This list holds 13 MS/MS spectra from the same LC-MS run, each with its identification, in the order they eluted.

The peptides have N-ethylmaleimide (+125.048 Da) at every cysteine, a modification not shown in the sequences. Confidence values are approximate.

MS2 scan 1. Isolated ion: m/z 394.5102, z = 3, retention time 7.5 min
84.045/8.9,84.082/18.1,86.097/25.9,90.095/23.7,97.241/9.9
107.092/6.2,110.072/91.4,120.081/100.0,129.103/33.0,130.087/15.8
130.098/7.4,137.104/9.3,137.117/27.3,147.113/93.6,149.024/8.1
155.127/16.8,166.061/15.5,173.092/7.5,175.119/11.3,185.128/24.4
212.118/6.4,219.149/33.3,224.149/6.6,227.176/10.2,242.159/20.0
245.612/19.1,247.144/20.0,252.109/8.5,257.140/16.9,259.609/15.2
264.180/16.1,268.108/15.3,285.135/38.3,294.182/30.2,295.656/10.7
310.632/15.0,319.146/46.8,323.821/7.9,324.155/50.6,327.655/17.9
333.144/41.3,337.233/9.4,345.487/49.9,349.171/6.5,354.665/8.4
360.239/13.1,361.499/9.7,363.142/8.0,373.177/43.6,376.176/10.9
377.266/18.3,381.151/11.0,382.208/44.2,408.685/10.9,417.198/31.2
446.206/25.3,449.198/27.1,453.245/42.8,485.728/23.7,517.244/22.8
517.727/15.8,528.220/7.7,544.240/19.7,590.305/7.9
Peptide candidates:
* FHNEHAGGM(+15.99)R(+10.01) - 0.99
Calculated mass: 1180.5071 Da | Cleavages seen: 6 of 9 | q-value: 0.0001 | Species: Drosophila melanogaster
Matched peaks: y(1) (185.128), y(4) (446.206), y(5) (517.244), y(6)(2+) (327.655), y(8)(2+) (449.198), y(9)(2+) (517.727), y(9)(3+) (345.487), b(2) (285.135), b(4) (528.220), b(5)(2+) (333.144), y(4)-CH4SO (382.208), y(5)-CH4SO (453.245), y(6)-CH4SO (590.305), y(6)-CH4SO(2+) (295.656), y(8)-CH4SO(2+) (417.198), y(9)-CH4SO(2+) (485.728), a(2) (257.140), prec-CH4SO(3+) (373.177), int HNE-H2O (363.142), int HNE (381.151), immonium E-H2O (84.045), immonium H (110.072), immonium F (120.081)

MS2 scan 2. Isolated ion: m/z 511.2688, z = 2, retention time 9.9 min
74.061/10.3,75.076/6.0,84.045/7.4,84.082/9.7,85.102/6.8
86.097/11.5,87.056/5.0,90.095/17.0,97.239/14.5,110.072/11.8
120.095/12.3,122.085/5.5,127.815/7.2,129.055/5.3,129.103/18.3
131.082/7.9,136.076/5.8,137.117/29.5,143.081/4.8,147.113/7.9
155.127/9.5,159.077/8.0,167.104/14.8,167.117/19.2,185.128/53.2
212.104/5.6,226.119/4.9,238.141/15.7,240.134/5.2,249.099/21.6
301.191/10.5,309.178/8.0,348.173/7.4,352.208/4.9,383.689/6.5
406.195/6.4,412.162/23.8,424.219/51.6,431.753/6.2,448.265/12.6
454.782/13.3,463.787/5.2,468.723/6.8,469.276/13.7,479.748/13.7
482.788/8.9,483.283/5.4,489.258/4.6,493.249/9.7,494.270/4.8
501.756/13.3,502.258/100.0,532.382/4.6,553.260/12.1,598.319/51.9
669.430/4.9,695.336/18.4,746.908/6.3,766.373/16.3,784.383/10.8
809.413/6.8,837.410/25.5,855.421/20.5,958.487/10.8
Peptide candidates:
* R(+10.01)AADEAAAAR(+10.01) - 0.99
Calculated mass: 1020.5215 Da | Cleavages seen: 7 of 9 | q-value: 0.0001 | Species: Drosophila melanogaster
Matched peaks: y(1) (185.128), y(5) (469.276), y(6) (598.319), y(8) (784.383), y(9) (855.421), b(4) (424.219), b(5) (553.260), b(7) (695.336), b(7)(2+) (348.173), b(8) (766.373), b(8)(2+) (383.689), b(9) (837.410), y(1)-H2O (167.117), a(9) (809.413), int AA (143.081), immonium E-H2O (84.045)

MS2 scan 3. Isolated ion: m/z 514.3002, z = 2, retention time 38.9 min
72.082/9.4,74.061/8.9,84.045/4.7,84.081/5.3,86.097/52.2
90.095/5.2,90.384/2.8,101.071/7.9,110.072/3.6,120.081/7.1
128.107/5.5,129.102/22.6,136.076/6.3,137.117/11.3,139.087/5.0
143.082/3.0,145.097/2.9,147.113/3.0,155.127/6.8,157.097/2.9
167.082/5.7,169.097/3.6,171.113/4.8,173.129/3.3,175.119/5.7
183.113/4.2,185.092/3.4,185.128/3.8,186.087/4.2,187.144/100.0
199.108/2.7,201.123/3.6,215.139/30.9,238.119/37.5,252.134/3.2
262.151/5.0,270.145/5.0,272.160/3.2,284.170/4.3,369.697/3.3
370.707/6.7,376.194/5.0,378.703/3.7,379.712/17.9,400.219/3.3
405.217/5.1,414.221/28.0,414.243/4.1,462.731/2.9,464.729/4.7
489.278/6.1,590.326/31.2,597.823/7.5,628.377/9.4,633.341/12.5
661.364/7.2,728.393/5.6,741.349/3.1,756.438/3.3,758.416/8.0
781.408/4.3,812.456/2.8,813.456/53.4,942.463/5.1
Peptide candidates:
* TLGQITSATK(+8.01) - 0.98
Calculated mass: 1026.5801 Da | Cleavages seen: 5 of 9 | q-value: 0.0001 | Species: Drosophila melanogaster
Matched peaks: y(1) (155.127), y(4) (414.243), y(6) (628.377), y(7) (756.438), y(8) (813.456), b(2) (215.139), b(3) (272.160), b(4) (400.219), y(1)-H2O (137.117), a(1) (74.061), a(2) (187.144), int LG (171.113), int GQ (186.087), immonium Q-NH3 (84.045), immonium L/I (86.097), immonium Q (101.071)

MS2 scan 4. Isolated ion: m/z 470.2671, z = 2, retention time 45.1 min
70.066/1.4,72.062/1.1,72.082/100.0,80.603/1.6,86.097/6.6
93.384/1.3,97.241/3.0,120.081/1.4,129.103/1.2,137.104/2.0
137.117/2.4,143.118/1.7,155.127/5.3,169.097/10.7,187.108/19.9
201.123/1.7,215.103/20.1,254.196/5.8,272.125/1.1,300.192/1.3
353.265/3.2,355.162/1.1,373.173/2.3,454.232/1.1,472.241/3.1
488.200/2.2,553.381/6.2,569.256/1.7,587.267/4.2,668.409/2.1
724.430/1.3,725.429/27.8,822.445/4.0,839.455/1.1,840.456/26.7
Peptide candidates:
* VDGDSLVVK(+8.01) - 0.99
Calculated mass: 938.5164 Da | Cleavages seen: 7 of 8 | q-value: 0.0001 | Species: Drosophila melanogaster
Matched peaks: y(1) (155.127), y(2) (254.196), y(3) (353.265), y(5) (553.381), y(6) (668.409), y(7) (725.429), y(8) (840.456), b(2) (215.103), b(3) (272.125), b(6) (587.267), y(1)-H2O (137.117), y(8)-H2O (822.445), b(6)-H2O (569.256), a(2) (187.108), int SL (201.123), int SLV (300.192), int GDSL (373.173), immonium V (72.082), immonium L/I (86.097)

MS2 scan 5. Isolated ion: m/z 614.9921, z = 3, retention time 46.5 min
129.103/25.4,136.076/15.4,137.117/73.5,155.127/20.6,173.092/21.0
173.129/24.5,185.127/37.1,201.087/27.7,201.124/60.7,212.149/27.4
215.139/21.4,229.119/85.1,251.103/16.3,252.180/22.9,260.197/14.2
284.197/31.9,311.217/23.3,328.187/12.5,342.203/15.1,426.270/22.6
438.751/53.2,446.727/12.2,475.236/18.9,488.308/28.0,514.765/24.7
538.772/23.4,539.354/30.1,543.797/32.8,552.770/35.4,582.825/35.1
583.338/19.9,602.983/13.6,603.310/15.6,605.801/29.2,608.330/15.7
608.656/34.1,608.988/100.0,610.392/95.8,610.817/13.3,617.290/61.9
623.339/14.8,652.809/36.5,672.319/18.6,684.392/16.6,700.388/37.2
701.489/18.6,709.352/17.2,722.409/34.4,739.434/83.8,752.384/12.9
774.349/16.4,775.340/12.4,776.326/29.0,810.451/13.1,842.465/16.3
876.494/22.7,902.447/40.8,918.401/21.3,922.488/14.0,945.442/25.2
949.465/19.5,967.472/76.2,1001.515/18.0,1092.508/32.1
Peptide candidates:
* ELVR(+10.01)DESQHEALIQR(+10.01) - 0.99
Calculated mass: 1841.9499 Da | Cleavages seen: 9 of 14 | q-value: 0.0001 | Species: Drosophila melanogaster
Matched peaks: y(1) (185.127), y(3) (426.270), y(4) (539.354), y(5) (610.392), y(6) (739.434), y(7) (876.494), y(7)(2+) (438.751), y(10)(2+) (610.817), b(3) (342.203), b(5) (623.339), b(6) (752.384), b(8) (967.472), b(9)(2+) (552.770), b(10)(2+) (617.290), b(11)(2+) (652.809), b(12)(2+) (709.352), y(6)-NH3 (722.409), b(8)-H2O (949.465), b(8)-H2O(2+) (475.236), a(2) (215.139), prec-H2O(3+) (608.988), int EA-CO (173.092), int EA (201.087)

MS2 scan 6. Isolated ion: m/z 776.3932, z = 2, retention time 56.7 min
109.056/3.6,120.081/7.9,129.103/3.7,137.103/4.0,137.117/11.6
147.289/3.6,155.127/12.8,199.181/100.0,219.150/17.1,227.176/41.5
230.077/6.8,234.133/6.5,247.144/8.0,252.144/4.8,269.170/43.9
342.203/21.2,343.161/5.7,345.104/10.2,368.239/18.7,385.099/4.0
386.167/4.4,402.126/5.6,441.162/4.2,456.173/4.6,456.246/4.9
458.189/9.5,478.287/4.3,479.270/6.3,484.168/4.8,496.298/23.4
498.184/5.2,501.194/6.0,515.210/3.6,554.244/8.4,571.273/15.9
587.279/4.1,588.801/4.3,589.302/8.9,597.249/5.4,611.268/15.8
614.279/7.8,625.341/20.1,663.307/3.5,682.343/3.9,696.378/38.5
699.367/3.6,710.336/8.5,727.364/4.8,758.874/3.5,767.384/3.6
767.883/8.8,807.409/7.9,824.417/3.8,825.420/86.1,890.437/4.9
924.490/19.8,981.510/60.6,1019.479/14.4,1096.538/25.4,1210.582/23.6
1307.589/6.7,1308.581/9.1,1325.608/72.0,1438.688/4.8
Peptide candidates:
* LLDNDGVEAEQVNK(+8.01) - 0.99
Calculated mass: 1550.7668 Da | Cleavages seen: 13 of 13 | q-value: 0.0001 | Species: Drosophila melanogaster
Matched peaks: y(1) (155.127), y(2) (269.170), y(3) (368.239), y(4) (496.298), y(5) (625.341), y(6) (696.378), y(7) (825.420), y(8) (924.490), y(9) (981.510), y(10) (1096.538), y(11) (1210.582), y(12) (1325.608), y(12)(2+) (663.307), y(13) (1438.688), b(2) (227.176), b(3) (342.203), b(4) (456.246), b(5) (571.273), b(7) (727.364), y(1)-H2O (137.117), y(2)-NH3 (252.144), y(4)-H2O (478.287), y(4)-NH3 (479.270), y(7)-H2O (807.409), y(12)-H2O (1307.589), y(12)-NH3 (1308.581), b(5)-NH3 (554.244), b(6)-NH3 (611.268), b(7)-NH3 (710.336), a(2) (199.181), a(7) (699.367), prec-H2O(2+) (767.384), prec-NH3(2+) (767.883), int DN (230.077), int LDN (343.161), int DND (345.104), int NDGV (386.167), int DNDG (402.126), int LDND (458.189)

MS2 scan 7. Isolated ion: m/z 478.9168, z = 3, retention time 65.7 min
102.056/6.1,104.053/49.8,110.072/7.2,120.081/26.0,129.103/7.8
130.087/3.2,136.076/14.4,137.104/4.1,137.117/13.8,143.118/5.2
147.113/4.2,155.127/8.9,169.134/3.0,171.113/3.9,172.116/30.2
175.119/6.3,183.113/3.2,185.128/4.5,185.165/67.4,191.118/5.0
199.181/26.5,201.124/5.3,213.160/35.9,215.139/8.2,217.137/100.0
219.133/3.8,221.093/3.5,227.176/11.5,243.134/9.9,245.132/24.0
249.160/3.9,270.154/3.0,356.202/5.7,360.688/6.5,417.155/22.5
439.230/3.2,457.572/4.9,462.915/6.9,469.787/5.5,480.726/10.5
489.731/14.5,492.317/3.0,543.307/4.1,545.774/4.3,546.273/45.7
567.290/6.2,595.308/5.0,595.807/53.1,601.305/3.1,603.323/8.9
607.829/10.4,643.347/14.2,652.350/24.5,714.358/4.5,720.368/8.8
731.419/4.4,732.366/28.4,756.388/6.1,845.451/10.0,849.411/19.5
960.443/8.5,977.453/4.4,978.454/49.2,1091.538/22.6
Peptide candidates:
* MLVIEECK(+8.01)NSK(+8.01) - 0.99
Calculated mass: 1433.7229 Da | Cleavages seen: 9 of 10 | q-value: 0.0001
Matched peaks: y(1) (155.127), y(3) (356.202), y(4) (492.317), y(5) (720.368), y(5)(2+) (360.688), y(6) (849.411), y(7) (978.454), y(7)(2+) (489.731), y(8) (1091.538), y(8)(2+) (546.273), y(9)(2+) (595.807), y(10)(2+) (652.350), b(2) (245.132), y(1)-H2O (137.117), y(7)-H2O (960.443), y(7)-H2O(2+) (480.726), y(10)-H2O(2+) (643.347), a(2) (217.137), int LV-CO (185.165), int LV (213.160), int IE-CO (215.139), int IE (243.134), immonium E (102.056), immonium M (104.053)

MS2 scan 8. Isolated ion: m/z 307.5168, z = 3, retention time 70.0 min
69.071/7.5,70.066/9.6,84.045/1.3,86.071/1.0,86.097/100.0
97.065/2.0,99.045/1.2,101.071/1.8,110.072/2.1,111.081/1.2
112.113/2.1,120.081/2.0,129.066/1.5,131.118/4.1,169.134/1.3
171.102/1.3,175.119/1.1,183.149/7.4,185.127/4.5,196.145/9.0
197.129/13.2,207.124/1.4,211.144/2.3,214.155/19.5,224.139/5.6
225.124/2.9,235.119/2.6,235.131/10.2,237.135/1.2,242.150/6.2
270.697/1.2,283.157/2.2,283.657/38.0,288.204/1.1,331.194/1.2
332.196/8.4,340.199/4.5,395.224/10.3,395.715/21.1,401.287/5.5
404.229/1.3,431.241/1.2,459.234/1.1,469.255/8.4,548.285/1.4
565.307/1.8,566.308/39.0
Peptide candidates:
* IQLPHFR(+10.01) - 0.99
Calculated mass: 919.5267 Da | Cleavages seen: 6 of 6 | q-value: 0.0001 | Species: Drosophila melanogaster
Matched peaks: y(1) (185.127), y(2) (332.196), y(3) (469.255), y(3)(2+) (235.131), y(4) (566.308), y(4)(2+) (283.657), y(5)(2+) (340.199), y(6)(2+) (404.229), b(2) (242.150), y(6)-NH3(2+) (395.715), b(2)-H2O (224.139), b(2)-NH3 (225.124), a(2) (214.155), int LP-CO (183.149), int PH-CO (207.124), int LP (211.144), int PH (235.119), immonium P (70.066), immonium Q-NH3 (84.045), immonium L/I (86.097), immonium Q (101.071), immonium H (110.072), immonium F (120.081)

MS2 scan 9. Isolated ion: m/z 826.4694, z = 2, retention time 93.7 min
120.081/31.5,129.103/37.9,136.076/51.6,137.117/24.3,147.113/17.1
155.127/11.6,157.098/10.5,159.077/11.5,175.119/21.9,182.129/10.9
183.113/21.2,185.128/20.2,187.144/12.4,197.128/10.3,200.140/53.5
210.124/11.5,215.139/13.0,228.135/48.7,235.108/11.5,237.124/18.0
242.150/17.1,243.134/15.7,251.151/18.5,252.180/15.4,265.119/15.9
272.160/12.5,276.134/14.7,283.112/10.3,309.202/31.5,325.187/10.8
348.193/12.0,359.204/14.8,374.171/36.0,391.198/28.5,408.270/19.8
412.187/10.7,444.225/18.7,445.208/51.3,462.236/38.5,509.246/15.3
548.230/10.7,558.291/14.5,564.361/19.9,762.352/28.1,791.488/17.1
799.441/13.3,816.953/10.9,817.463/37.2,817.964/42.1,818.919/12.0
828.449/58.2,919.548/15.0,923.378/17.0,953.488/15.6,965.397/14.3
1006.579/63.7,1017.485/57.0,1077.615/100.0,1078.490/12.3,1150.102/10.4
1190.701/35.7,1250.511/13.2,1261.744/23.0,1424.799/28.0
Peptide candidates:
* QVYAIASQNLGVVGPK(+8.01) - 0.99
Calculated mass: 1650.9185 Da | Cleavages seen: 12 of 15 | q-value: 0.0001 | Species: Drosophila melanogaster
Matched peaks: y(1) (155.127), y(2) (252.180), y(3) (309.202), y(4) (408.270), y(6) (564.361), y(8) (791.488), y(9) (919.548), y(10) (1006.579), y(11) (1077.615), y(12) (1190.701), y(13) (1261.744), y(14) (1424.799), b(2) (228.135), b(3) (391.198), b(4) (462.236), y(1)-H2O (137.117), b(2)-H2O (210.124), b(3)-NH3 (374.171), b(4)-H2O (444.225), b(4)-NH3 (445.208), b(5)-NH3 (558.291), a(2) (200.140), prec-H2O(2+) (817.463), int GV-CO (129.103), int GV (157.098), int AS (159.077), int AI (185.128), int YA (235.108), int IAS (272.160), int YAI (348.193), immonium Y (136.076), prec-H2O(2+) iso1 (817.964)

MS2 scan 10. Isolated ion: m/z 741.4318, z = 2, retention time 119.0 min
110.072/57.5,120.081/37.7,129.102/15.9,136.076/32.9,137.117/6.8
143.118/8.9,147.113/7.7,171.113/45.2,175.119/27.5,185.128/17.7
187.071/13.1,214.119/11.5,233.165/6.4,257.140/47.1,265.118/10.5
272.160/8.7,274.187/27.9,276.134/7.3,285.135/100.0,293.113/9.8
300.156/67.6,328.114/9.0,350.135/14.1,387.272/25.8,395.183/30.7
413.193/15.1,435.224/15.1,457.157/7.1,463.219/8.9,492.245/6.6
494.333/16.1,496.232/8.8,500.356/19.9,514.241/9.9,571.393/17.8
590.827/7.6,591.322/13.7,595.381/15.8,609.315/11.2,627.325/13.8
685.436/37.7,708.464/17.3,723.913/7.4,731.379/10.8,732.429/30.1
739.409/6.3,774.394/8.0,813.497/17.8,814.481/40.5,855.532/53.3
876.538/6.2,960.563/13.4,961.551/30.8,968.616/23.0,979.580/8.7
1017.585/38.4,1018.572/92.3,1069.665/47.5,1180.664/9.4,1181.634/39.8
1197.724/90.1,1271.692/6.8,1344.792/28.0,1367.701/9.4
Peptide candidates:
* HFQTIFLTPLVR(+10.01) - 0.99
Calculated mass: 1480.8430 Da | Cleavages seen: 9 of 11 | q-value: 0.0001 | Species: Drosophila melanogaster
Matched peaks: y(1) (185.128), y(4) (494.333), y(5) (595.381), y(6) (708.464), y(7) (855.532), y(8) (968.616), y(9) (1069.665), y(10) (1197.724), y(11) (1344.792), b(2) (285.135), b(3) (413.193), b(4) (514.241), b(5) (627.325), b(6) (774.394), b(3)-H2O (395.183), b(4)-H2O (496.232), b(5)-H2O (609.315), b(10)-NH3 (1181.634), b(10)-H2O(2+) (590.827), b(10)-NH3(2+) (591.322), a(2) (257.140), prec-H2O(2+) (732.429), int FQ (276.134), immonium H (110.072), immonium F (120.081)

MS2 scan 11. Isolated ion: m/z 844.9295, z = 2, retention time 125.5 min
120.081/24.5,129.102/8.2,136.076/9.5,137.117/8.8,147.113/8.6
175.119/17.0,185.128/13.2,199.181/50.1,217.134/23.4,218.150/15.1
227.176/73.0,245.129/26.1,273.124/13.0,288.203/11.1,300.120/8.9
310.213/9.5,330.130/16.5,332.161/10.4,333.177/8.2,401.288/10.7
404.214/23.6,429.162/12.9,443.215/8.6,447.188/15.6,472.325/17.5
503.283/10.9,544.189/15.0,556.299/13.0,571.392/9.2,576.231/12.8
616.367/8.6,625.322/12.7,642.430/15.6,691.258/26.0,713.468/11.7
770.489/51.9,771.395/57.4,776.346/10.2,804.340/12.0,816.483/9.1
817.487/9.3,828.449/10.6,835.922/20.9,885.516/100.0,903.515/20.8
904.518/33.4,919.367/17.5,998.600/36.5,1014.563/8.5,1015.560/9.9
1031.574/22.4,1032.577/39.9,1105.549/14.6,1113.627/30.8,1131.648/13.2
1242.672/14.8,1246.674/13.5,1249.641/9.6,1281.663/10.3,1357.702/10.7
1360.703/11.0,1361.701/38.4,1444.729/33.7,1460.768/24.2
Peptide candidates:
* FPSDEDLN(+0.98)GAAVALLR - 0.99
Calculated mass: 1687.8417 Da | Cleavages seen: 15 of 15 | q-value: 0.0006 | Species: Drosophila melanogaster
Matched peaks: y(1) (175.119), y(2) (288.203), y(3) (401.288), y(4) (472.325), y(5) (571.392), y(6) (642.430), y(7) (713.468), y(8) (770.489), y(9) (885.516), y(10) (998.600), y(11) (1113.627), y(12) (1242.672), y(13) (1357.702), y(14) (1444.729), y(15)(2+) (771.395), b(2) (245.129), b(3) (332.161), b(4) (447.188), b(5) (576.231), b(6) (691.258), b(7) (804.340), b(8) (919.367), a(2) (217.134), a(7) (776.346), prec-H2O(2+) (835.922), int AL (185.128), int LL-CO (199.181), int LL (227.176), int PSD (300.120), int PSDE (429.162), int PSDED (544.189), immonium F (120.081)

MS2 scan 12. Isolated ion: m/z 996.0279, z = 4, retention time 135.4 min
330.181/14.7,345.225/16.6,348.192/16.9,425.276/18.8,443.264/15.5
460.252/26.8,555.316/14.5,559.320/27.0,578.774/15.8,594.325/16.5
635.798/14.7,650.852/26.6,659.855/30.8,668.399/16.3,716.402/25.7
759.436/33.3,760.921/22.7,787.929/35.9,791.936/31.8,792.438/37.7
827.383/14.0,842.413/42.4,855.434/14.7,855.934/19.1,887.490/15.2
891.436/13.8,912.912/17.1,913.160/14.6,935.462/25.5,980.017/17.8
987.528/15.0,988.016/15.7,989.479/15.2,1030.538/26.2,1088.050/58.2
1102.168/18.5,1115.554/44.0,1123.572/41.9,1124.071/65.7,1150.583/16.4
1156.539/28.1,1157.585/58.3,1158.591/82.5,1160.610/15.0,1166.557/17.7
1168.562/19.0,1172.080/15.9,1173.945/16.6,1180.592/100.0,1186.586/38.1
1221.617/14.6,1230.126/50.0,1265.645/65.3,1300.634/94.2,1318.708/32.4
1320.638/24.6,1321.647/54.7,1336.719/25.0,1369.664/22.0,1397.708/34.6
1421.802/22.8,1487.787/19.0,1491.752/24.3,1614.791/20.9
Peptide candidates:
* IFSLPIKYEASSIAVNADTSDVAVGGDDQKLHIYTLK isolated at M+2 - 0.90
Calculated mass: 3978.0626 Da | Cleavages seen: 10 of 36 | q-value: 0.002
Matched peaks: y(13) (1487.787), y(18)(2+) (980.017), y(19)(2+) (1030.538), y(20)(2+) (1088.050), y(21)(2+) (1123.572), y(22)(2+) (1180.592), y(23)(2+) (1230.126), y(24)(2+) (1265.645), b(3) (348.192), b(12) (1336.719), b(14)(2+) (760.921), y(22)-NH3(2+) (1172.080), y(23)-NH3(2+) (1221.617), b(3)-H2O (330.181), b(4)-H2O (443.264), b(12)-H2O (1318.708), b(12)-H2O(2+) (659.855), b(13)-H2O(2+) (716.402), y(21)(2+) iso1 (1124.071)

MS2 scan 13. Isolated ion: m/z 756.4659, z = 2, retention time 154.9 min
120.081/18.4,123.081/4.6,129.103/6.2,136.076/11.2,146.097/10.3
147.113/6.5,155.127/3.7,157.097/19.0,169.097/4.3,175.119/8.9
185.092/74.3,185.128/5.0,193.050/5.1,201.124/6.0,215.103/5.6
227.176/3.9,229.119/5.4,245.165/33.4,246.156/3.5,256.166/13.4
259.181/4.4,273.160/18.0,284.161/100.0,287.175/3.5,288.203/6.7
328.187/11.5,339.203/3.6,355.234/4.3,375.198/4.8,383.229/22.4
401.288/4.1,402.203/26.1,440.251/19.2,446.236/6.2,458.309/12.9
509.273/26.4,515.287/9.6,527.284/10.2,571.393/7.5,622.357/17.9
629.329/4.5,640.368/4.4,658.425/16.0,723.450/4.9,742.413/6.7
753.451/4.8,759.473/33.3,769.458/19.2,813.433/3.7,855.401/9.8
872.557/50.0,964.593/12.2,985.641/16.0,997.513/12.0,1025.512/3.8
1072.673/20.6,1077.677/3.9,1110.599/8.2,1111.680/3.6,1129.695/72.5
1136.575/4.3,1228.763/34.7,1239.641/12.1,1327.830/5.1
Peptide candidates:
* (+26.02)-SAVVGSIITSLGILR - 0.90
Calculated mass: 1510.9083 Da | Cleavages seen: 13 of 14 | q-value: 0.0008 | Species: Drosophila melanogaster
Matched peaks: y(1) (175.119), y(2) (288.203), y(3) (401.288), y(4) (458.309), y(5) (571.393), y(6) (658.425), y(7) (759.473), y(8) (872.557), y(9) (985.641), y(10) (1072.673), y(11) (1129.695), y(12) (1228.763), y(13) (1327.830), b(2) (185.092), b(3) (284.161), b(4) (383.229), b(5) (440.251), b(6) (527.284), b(7) (640.368), b(8) (753.451), y(11)-H2O (1111.680), b(6)-H2O (509.273), b(7)-H2O (622.357), a(2) (157.097), a(3) (256.166), a(4) (355.234), int SI (201.124), int II (227.176)

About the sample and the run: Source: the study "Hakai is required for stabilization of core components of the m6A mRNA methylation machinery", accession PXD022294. The sample analysed here came from Drosophila melanogaster. Recorded for this sample: strain: S2R+; material: cells; silac mix: Hakai knockdown (heavy) vs lacZ control knockdown (light), forward. Enzyme used for proteolysis: trypsin. Acquisition: HCD on Q Exactive Plus.